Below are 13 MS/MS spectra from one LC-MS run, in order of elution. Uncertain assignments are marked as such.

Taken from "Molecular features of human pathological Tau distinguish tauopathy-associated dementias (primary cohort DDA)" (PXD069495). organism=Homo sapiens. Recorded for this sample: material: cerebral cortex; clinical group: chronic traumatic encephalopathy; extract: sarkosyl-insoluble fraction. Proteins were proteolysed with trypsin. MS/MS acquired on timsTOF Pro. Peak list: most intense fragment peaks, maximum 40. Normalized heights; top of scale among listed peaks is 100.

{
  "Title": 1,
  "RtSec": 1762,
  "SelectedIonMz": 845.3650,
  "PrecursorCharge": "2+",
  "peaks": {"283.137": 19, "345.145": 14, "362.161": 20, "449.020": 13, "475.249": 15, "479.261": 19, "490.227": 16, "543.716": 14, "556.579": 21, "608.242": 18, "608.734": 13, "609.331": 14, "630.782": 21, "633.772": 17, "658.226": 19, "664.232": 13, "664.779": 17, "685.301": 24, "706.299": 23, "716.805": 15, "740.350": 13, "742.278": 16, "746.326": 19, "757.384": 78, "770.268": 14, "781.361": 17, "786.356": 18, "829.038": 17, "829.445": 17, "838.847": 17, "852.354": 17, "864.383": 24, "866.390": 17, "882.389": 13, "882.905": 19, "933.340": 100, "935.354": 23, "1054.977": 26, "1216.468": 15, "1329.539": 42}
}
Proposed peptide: EEC(+71.04)EHAYPGQITQN - moderate
Neutral mass: 1688.715 Da
Peak labels: 283.137 (internal PGQ), 345.145 (y3-NH3), 362.161 (y3), 475.249 (y4), 608.242 (b10++), 664.779 (b11++), 706.299 (b12-H2O++), 740.350 (y7-NH3), 742.278 (a6), 757.384 (y7), 770.268 (b6), 933.340 (b7)

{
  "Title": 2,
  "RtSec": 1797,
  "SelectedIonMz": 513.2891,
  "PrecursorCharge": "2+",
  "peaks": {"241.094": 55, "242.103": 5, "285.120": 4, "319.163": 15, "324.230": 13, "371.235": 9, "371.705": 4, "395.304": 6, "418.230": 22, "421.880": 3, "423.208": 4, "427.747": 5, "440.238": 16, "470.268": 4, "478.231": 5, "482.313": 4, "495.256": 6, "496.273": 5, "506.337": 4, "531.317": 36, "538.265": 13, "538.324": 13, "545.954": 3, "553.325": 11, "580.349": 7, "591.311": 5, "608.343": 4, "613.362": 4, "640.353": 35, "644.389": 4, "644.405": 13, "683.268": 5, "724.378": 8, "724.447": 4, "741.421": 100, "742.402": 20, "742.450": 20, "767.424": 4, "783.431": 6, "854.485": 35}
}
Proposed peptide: SNT(-18.01)PILVDGK - low; else S(-18.01)NTPILVDGK - very low
Source protein: Glucose-6-phosphate isomerase (GPI, P06744) | Neutral mass: 1024.564 Da
Peak labels, assuming the first: 285.120 (b3), 319.163 (y3), 324.230 (internal PIL), 371.235 (y7++), 418.230 (y4), 478.231 (b5-NH3), 495.256 (b5), 531.317 (y5), 538.324 (internal PILVD), 580.349 (a6), 591.311 (b6-NH3), 608.343 (b6), 644.405 (y6)

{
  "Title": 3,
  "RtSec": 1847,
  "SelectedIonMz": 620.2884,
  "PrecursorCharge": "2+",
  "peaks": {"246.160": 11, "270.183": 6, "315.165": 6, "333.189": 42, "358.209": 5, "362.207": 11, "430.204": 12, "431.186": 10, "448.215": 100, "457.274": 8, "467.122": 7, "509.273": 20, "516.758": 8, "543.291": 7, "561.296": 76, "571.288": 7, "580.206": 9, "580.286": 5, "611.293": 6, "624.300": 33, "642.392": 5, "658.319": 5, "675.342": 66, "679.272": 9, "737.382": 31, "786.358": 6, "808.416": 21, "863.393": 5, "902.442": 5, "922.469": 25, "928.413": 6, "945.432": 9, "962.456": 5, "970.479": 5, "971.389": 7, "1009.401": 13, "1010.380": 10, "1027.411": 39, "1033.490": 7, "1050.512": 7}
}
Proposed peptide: VIGSGC(+47.98)NLDSAR - high
Mods: trioxidation on C6 | Calculated monoisotopic mass: 1238.5561 Da | Neutral mass: 1238.562 Da | Residues the ladder does not order: V1-I2, S4-C6, S10-R12
Peak labels: 270.183 (b3), 315.165 (internal IGSG), 333.189 (y3), 430.204 (y4-H2O), 431.186 (y4-NH3), 448.215 (y4), 543.291 (y5-H2O), 561.296 (y5), 658.319 (y6-NH3), 675.342 (y6), 679.272 (b7), 1009.401 (y10-H2O), 1010.380 (y10-NH3), 1027.411 (y10)

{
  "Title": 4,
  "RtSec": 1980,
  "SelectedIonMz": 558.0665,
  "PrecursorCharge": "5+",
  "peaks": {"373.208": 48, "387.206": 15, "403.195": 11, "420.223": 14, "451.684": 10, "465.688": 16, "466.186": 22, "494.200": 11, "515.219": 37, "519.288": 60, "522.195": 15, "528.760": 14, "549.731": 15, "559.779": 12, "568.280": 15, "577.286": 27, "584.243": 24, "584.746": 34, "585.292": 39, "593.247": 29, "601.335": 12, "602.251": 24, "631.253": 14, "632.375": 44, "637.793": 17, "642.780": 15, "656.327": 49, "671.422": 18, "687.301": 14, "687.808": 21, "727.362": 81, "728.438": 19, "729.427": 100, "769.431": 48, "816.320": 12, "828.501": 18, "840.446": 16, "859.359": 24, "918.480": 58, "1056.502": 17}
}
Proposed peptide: TMHGHDHNVSSVAIM(+15.99)PN(+0.98)GDHIVSASR - high
Mods: oxidation on M15 and deamidation on N17 | Calculated monoisotopic mass: 2785.2660 Da | Source protein: Platelet-activating factor acetylhydrolase IB subunit beta (PAFAH1B1, P43034) | Neutral mass: 2785.296 Da | Residues the ladder does not order: T1-H7, V12-A13, I14-M15, N17-D19, S23-R26
Peak labels: 373.208 (internal VSSV), 403.195 (y4-NH3), 420.223 (y4), 465.688 (b8++), 515.219 (b9++), 519.288 (y5), 522.195 (internal PN(+0.98)GDH), 528.760 (y10++), 549.731 (b10-H2O++), 568.280 (y11-H2O++), 577.286 (y11++), 593.247 (b11-H2O++), 602.251 (b11++), 632.375 (y6), 642.780 (b12-H2O++), 687.301 (b13++), 687.808 (b13++ 13C), 769.431 (y7), 816.320 (b7), 1056.502 (y10)

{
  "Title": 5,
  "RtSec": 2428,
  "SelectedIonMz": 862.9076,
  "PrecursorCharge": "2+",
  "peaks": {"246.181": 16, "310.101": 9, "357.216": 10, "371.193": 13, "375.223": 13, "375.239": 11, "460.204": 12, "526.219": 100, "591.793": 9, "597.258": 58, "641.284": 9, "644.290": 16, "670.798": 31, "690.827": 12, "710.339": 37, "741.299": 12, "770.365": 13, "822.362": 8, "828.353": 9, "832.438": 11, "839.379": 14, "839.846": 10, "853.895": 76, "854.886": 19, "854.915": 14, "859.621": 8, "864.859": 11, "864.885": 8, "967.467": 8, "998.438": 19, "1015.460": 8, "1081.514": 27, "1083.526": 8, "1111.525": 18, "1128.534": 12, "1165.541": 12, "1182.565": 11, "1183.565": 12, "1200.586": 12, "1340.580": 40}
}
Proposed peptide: QGLETDNKELAC(+47.98)EVK - high
Mods: trioxidation on C12 | Calculated monoisotopic mass: 1723.7934 Da | Source protein: Myosin-10 (MYH10, P35580) | Neutral mass: 1723.801 Da | Residues the ladder does not order: Q1-G2, L3-D6, V14-K15
Peak labels: 246.181 (y2), 357.216 (y3-H2O), 375.223 (y3), 526.219 (y4), 591.793 (b11-NH3++), 597.258 (y5), 644.290 (b6), 710.339 (y6), 741.299 (b7-NH3), 770.365 (y13++), 822.362 (y7-NH3), 839.379 (y7), 853.895 (prec-H2O++), 967.467 (y8), 998.438 (b9-NH3), 1015.460 (b9), 1081.514 (y9), 1111.525 (b10-NH3), 1128.534 (b10), 1182.565 (b11-NH3), 1183.565 (b11-NH3 13C)

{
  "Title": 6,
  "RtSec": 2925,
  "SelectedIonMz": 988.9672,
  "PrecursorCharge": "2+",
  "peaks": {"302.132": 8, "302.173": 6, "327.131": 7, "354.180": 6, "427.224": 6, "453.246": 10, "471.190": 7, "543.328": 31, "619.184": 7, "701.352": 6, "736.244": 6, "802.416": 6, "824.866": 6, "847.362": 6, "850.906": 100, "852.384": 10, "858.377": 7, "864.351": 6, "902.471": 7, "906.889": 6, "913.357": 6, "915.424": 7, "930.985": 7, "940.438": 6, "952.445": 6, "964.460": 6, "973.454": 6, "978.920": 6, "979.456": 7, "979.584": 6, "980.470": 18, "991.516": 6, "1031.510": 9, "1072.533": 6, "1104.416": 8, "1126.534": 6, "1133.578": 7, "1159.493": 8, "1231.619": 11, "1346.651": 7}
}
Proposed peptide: FQPEENTVETEEPLSAR picked at isotope +1 - low; else FQ(+0.98)PEENTVETEEPLSAR - very low; else FQPEEN(+0.98)TVETEEPLSAR - very low
Source protein: GRAM domain-containing protein 4 (GRAMD4, Q6IC98) | Neutral mass: 1975.920 Da (M+1 peak)
Peak labels, assuming the first: 427.224 (internal EPLS), 543.328 (y5), 850.906 (y15++), 902.471 (y8), 979.456 (prec-H2O++), 1031.510 (y9), 1231.619 (y11)

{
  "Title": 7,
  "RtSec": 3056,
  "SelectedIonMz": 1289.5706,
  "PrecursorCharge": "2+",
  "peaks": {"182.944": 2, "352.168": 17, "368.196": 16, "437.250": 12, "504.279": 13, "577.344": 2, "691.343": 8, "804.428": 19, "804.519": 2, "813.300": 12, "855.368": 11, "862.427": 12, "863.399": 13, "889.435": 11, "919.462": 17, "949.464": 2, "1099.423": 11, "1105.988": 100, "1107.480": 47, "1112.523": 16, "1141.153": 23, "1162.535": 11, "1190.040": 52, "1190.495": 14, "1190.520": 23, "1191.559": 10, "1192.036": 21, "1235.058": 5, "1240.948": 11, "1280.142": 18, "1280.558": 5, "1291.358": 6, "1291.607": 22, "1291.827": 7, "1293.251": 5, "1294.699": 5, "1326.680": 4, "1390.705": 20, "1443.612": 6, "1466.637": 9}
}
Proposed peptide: AQPAPPELN(+0.98)SESEDYSPSSSETVR - high
Mods: deamidation on N9 | Calculated monoisotopic mass: 2577.1355 Da | Source protein: Serine/threonine-protein kinase DCLK1 (DCLK1, O15075) | Neutral mass: 2577.127 Da | Residues the ladder does not order: A1-Q2, P3-A4, P5-E7, S10-E11, S12-D14, P17-S20, E21-R24
Peak labels: 368.196 (b4), 504.279 (y4), 691.343 (b7), 804.428 (b8), 862.427 (y8), 919.462 (b9), 949.464 (y9), 1105.988 (y20++), 1112.523 (y10), 1190.040 (y22++), 1280.558 (prec-H2O++), 1443.612 (y13), 1466.637 (b14)

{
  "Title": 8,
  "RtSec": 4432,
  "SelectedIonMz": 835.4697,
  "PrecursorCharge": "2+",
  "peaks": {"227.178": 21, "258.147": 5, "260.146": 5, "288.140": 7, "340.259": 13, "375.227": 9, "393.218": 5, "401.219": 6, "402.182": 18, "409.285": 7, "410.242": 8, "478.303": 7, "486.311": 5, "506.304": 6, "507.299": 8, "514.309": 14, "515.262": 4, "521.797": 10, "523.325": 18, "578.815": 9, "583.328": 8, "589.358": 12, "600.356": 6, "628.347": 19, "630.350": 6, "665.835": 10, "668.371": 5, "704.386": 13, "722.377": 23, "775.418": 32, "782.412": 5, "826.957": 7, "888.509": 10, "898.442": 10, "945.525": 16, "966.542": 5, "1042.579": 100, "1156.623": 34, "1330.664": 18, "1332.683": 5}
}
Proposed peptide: LLLC(+71.04)NPGLADTIVEK - very high
Mods: propionamide on C4 | Calculated monoisotopic mass: 1668.9120 Da | Source protein: Glycogen phosphorylase, brain form (PYGB, P11216) | Neutral mass: 1668.925 Da | Specificity: one end was not made by the enzyme | Residues the ladder does not order: T11-I12, V13-K15
Peak labels: 227.178 (b2), 258.147 (y2-H2O), 288.140 (internal LC(+71.04)), 340.259 (b3), 375.227 (y3), 401.219 (internal LLC(+71.04)), 402.182 (internal LC(+71.04)N), 486.311 (a4), 514.309 (b4), 515.262 (internal LLC(+71.04)N), 521.797 (y10++), 578.815 (y11++), 589.358 (y5), 600.356 (a5), 628.347 (b5), 665.835 (y12++), 704.386 (y6), 722.377 (y13++), 775.418 (y7), 782.412 (b7), 826.957 (prec-NH3++), 888.509 (y8), 945.525 (y9), 966.542 (b9), 1042.579 (y10), 1156.623 (y11), 1330.664 (y12)

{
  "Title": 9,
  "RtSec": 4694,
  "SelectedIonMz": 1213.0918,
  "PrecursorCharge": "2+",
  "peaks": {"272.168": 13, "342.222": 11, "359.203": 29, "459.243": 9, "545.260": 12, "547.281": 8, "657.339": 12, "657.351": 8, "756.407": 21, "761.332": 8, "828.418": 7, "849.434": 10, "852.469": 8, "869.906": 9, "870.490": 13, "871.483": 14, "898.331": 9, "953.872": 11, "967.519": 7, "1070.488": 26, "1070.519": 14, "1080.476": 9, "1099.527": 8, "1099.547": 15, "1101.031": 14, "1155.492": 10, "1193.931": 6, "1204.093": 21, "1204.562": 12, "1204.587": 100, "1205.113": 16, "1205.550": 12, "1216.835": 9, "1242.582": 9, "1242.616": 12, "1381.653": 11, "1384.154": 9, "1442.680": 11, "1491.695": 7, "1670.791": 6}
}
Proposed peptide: QVLGQMVIDEELLGDGHS(-18.01)YSPR - very low; else QVLGQMVIDEELLGD(-18.01)GHSYSPR - very low
Neutral mass: 2424.169 Da
Peak labels, assuming the first: 272.168 (y2), 359.203 (y3), 657.339 (b6), 756.407 (b7), 852.469 (b8-NH3), 1070.488 (y10), 1099.527 (y20++), 1204.093 (prec-H2O++), 1204.587 (prec-NH3++), 1242.616 (b11)

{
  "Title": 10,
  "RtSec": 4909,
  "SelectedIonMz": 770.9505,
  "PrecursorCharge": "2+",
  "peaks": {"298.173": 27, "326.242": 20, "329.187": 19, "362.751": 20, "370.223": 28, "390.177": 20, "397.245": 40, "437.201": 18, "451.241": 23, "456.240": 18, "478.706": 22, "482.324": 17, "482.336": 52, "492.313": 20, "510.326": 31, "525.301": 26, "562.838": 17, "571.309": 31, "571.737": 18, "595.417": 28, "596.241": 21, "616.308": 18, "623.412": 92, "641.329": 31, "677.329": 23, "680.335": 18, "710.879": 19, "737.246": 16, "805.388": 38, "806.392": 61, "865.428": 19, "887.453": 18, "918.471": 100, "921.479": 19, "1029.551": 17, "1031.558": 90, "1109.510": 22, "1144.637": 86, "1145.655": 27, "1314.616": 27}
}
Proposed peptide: PSIVLLLQC(+71.04)DIQK - very high
Mods: propionamide on C9 | Calculated monoisotopic mass: 1539.8695 Da | Source protein: Visinin-like protein 1 (VSNL1, P62760) | Neutral mass: 1539.886 Da | Specificity: one end was not made by the enzyme | Residues the ladder does not order: P1-I3, C9-K13
Peak labels: 298.173 (b3), 326.242 (internal IVL), 397.245 (b4), 482.336 (a5), 492.313 (b5-H2O), 510.326 (b5), 595.417 (a6), 623.412 (b6), 677.329 (y5), 805.388 (y6), 918.471 (y7), 1031.558 (y8), 1144.637 (y9)

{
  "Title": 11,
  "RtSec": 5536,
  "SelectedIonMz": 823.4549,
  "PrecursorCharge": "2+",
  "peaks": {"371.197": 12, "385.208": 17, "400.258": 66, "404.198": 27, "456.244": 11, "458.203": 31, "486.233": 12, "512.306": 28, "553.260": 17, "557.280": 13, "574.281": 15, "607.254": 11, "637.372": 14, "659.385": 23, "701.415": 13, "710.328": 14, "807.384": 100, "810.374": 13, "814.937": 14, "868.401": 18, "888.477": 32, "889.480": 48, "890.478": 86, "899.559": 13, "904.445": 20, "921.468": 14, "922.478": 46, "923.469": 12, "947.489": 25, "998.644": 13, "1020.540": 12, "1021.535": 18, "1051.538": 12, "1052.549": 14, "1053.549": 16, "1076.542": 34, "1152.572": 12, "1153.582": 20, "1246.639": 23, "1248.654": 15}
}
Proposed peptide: LGLGDLGVYGMGIPVGK - moderate
Neutral mass: 1644.895 Da
Peak labels: 371.197 (y8-NH3++), 385.208 (internal DLGV), 400.258 (y4), 456.244 (b5), 701.415 (y7), 814.937 (prec-NH3++), 888.477 (b9), 904.445 (y9-NH3), 921.468 (y9), 1020.540 (y10), 1076.542 (b11), 1246.639 (b13)

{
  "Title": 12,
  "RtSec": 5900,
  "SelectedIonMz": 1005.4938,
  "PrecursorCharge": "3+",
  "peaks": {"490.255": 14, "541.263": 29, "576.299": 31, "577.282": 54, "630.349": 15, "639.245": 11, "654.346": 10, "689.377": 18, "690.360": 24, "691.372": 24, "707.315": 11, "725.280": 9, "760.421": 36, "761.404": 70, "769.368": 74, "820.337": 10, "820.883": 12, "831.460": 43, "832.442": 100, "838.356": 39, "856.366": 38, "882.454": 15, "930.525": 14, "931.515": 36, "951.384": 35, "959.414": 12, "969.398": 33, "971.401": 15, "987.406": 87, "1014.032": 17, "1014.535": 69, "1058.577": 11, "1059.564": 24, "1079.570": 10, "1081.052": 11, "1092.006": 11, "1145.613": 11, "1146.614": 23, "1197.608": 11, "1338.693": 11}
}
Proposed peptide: SYSSSSGSLMPSLENLDLSQVAAISN(+0.98)DLK - high
Mods: deamidation on N26 | Calculated monoisotopic mass: 3013.4438 Da | Source protein: Neurofilament light polypeptide (NEFL, P07196) | Neutral mass: 3013.460 Da | Residues the ladder does not order: S1-L9, P11-D17, N26-K29
Peak labels: 490.255 (y4), 541.263 (internal PSLEN), 577.282 (y5), 630.349 (y12++), 654.346 (internal PSLENL), 690.360 (y6), 725.280 (b8-H2O), 761.404 (y7), 832.442 (y8), 838.356 (b9-H2O), 856.366 (b9), 931.515 (y9), 959.414 (a10), 969.398 (b10-H2O), 987.406 (b10), 1014.535 (y19++), 1059.564 (y10), 1146.614 (y11)

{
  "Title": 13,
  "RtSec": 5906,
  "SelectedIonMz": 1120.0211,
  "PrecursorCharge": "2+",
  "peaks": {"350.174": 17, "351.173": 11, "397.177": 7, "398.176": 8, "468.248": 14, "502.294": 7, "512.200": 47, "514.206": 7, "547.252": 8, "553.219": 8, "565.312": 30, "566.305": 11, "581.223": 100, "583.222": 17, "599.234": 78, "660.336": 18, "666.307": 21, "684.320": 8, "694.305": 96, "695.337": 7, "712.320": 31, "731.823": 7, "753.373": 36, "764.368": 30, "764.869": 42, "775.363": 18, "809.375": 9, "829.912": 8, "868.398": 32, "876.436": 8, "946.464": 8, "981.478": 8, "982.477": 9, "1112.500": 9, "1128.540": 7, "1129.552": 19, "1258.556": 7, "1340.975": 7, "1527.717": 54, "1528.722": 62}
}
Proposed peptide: (-18.01)-ELGDDSLPSSQFLDGMNYLR - moderate
Neutral mass: 2238.028 Da
Peak labels: 397.177 (b4), 512.200 (b5), 547.252 (internal PSSQF), 565.312 (y4), 581.223 (b6-H2O), 599.234 (b6), 660.336 (internal PSSQFL), 684.320 (a7), 694.305 (b7-H2O), 712.320 (b7), 753.373 (y6), 764.368 (y13++), 764.869 (y13++ 13C), 809.375 (b8), 868.398 (y7), 981.478 (y8), 982.477 (y8 13C), 1128.540 (y9), 1258.556 (b12), 1527.717 (y13), 1528.722 (y13 13C)